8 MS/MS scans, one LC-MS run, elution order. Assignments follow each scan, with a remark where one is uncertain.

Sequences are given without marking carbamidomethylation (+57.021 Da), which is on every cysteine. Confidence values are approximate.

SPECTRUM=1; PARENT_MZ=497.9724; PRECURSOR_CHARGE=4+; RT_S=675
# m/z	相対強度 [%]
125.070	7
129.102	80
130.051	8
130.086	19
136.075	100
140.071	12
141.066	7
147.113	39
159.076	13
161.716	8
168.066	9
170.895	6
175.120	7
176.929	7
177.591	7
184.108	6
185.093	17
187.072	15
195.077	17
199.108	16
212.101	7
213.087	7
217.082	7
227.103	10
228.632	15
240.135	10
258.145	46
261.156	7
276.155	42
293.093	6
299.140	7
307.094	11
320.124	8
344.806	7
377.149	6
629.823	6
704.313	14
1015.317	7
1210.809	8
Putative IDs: no reliable match

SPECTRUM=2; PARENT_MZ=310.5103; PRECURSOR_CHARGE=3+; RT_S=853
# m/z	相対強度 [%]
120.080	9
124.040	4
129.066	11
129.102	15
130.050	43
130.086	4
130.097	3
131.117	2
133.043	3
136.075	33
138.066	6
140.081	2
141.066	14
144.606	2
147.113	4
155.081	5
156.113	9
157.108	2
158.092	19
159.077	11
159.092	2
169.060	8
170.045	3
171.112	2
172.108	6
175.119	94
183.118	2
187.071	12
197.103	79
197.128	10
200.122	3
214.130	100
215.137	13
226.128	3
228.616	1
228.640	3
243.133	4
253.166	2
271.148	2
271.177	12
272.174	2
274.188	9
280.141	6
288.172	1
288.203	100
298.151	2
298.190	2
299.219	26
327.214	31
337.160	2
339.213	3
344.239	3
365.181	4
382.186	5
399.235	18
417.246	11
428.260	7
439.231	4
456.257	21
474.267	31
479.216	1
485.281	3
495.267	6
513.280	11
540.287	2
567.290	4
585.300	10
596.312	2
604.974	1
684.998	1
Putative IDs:
1. GRLEGELR [probable, 90%]
Molecular formula: C38H68N14O13
Peak labels: 144.61 -> y2++ | 157.11 -> y1-H2O+ | 158.09 -> y1-NH3+ | 159.08 -> int EG-CO | 169.06 -> int EG-H2O | 175.12 -> y1+ | 187.07 -> int EG | 197.10 -> b2-NH3+ | 200.12 -> y3-H2O++ | 214.13 -> b2+ | 215.14 -> int LE-CO | 243.13 -> int LE | 271.18 -> y2-NH3+ | 288.20 -> y2+ | 299.22 -> a3+ | 327.21 -> b3+ | 399.24 -> y3-H2O+ | 417.25 -> y3+ | 428.26 -> a4+ | 439.23 -> b4-NH3+ | 456.26 -> b4+ | 474.27 -> y4+ | 485.28 -> a5+ | 495.27 -> b5-H2O+ | 513.28 -> b5+ | 585.30 -> y5-H2O+

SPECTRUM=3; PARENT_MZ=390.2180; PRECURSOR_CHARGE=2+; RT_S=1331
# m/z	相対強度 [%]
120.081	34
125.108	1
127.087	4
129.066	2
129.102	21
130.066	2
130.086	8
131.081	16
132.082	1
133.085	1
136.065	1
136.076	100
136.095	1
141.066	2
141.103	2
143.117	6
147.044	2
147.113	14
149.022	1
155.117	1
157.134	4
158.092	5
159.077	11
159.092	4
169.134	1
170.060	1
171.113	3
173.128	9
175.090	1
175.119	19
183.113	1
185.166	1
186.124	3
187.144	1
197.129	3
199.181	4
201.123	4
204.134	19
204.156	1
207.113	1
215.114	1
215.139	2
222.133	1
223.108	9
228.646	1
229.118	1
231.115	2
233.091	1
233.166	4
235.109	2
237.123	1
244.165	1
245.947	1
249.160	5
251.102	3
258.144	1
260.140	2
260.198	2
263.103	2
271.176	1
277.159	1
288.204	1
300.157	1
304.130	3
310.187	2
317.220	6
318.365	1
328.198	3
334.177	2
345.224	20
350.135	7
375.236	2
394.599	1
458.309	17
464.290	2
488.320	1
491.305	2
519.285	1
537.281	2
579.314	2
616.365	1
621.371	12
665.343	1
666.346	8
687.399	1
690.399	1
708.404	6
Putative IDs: unknown

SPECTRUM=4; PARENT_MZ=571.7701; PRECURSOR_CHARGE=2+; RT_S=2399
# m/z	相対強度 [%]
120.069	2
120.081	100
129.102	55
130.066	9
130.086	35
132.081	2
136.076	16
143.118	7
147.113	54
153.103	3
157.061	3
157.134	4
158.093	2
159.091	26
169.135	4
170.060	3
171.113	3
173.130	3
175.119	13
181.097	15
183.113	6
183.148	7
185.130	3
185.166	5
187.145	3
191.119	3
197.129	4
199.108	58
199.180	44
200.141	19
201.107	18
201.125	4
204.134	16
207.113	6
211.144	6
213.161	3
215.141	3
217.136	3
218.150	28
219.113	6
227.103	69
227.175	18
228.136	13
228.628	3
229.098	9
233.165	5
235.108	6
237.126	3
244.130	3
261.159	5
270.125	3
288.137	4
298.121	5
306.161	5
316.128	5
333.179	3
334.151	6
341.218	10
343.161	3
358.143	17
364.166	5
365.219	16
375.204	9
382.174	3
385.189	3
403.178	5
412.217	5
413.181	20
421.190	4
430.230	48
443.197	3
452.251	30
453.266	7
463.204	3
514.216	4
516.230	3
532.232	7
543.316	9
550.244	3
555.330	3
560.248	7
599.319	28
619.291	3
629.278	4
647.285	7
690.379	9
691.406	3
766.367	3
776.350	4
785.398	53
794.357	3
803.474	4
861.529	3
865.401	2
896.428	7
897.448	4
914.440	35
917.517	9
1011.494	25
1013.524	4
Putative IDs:
1. MPEHLQEMK [uncertain, 50%]
Peak labels: 129.10 -> y1-H2O+ | 130.09 -> y1-NH3+ | 147.11 -> y1+ | 201.11 -> a2+ | 229.10 -> b2+ | 358.14 -> b3+ | 785.40 -> y6+ | 896.43 -> y7-H2O+ | 914.44 -> y7+ | 1011.49 -> y8+

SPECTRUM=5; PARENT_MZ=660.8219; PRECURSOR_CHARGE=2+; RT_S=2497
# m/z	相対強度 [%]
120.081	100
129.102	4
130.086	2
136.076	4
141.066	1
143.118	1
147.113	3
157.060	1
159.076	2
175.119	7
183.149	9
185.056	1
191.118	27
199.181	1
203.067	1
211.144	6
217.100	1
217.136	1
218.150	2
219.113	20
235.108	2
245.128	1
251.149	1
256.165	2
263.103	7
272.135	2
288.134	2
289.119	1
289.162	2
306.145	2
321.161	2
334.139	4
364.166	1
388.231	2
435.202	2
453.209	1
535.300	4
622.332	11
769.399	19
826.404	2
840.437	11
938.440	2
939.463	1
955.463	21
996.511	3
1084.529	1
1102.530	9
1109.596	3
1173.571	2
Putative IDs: no reliable match
Seems to contain ions of: FAFNAFSFVNR (2+, m/z 660.33): 175.12 -> y1+ | 219.11 -> b2+ | 289.16 -> y2+ | 388.23 -> y3+ | 535.30 -> y4+ | 622.33 -> y5+ | 769.40 -> y6+ | 840.44 -> y7+

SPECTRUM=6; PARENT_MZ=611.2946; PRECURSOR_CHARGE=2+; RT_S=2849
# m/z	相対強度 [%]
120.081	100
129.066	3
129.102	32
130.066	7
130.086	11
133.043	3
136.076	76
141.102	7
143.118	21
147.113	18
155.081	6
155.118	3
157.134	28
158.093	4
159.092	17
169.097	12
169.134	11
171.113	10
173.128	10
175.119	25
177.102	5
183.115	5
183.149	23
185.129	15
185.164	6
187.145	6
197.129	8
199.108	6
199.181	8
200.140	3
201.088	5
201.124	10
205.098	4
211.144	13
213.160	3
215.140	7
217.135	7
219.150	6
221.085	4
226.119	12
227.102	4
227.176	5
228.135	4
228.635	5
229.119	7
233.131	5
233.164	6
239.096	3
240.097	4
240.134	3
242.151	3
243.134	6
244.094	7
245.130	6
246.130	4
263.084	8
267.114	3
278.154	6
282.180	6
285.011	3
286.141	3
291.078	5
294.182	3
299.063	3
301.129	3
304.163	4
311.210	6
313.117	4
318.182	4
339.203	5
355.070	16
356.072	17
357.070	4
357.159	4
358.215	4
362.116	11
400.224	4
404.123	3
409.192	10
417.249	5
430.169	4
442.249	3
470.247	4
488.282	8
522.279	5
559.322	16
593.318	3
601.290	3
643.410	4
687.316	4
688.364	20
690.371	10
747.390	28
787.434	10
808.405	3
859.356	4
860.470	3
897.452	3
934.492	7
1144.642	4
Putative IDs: unidentified

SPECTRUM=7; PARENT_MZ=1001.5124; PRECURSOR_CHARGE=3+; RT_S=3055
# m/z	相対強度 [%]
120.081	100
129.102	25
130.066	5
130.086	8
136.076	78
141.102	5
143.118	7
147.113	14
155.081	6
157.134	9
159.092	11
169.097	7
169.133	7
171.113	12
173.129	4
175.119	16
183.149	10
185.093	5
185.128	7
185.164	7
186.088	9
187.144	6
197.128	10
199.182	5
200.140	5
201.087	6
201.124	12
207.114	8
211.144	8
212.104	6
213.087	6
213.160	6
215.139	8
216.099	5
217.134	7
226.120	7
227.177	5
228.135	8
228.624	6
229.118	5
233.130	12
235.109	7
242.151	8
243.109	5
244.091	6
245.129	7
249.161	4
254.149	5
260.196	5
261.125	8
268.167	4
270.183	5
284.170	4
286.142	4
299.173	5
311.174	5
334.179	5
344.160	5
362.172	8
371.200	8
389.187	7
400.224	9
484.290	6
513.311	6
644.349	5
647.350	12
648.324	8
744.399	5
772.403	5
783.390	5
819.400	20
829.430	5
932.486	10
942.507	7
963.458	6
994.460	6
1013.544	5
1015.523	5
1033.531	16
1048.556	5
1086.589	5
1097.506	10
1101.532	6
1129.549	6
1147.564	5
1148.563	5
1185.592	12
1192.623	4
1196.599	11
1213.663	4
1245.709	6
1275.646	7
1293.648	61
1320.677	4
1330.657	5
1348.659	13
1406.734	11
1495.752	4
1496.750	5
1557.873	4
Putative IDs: none found

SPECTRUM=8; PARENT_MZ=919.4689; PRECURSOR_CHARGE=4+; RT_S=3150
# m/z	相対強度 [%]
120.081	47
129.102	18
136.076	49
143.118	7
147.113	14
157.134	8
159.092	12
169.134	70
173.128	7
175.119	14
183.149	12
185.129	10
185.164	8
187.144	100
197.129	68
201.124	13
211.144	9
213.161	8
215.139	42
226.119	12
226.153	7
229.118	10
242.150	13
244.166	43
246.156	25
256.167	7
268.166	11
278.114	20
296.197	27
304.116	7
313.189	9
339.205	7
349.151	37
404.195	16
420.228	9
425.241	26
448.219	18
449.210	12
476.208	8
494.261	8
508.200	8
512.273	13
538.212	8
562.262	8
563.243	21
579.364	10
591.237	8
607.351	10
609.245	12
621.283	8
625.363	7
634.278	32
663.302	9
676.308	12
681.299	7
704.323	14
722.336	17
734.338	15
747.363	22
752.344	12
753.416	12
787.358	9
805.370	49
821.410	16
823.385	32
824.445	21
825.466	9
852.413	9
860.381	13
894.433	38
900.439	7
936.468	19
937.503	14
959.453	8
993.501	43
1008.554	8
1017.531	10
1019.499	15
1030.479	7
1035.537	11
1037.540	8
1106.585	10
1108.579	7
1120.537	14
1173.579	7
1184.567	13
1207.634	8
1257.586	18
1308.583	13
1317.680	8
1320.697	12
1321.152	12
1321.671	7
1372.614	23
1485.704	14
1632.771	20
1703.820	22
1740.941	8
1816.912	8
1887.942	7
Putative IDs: not identified

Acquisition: Sample from Gallus gallus. The study asks how gut bacteria of laying hens use myo-inositol, using anaerobic enrichment cultures from ileal and caecal digesta of three hens grown in minimal medium without myo-inositol, with unlabelled myo-inositol or with 13C-labelled myo-inositol. Cultures were sampled over a 36 h time course for metaproteomics with protein stable-isotope probing and 13C-NMR metabolomics. The sample: material: enrichment culture cell pellet from caecal digesta; treatment: 13C-labelled myo-inositol, 1 mM; dose: 1 mM; time: 8 hour incubation; medium: anaerobic minimal medium, 39 °C. The peptides result from digestion with trypsin. The spectra come from Q Exactive HF, and fragmentation was by HCD.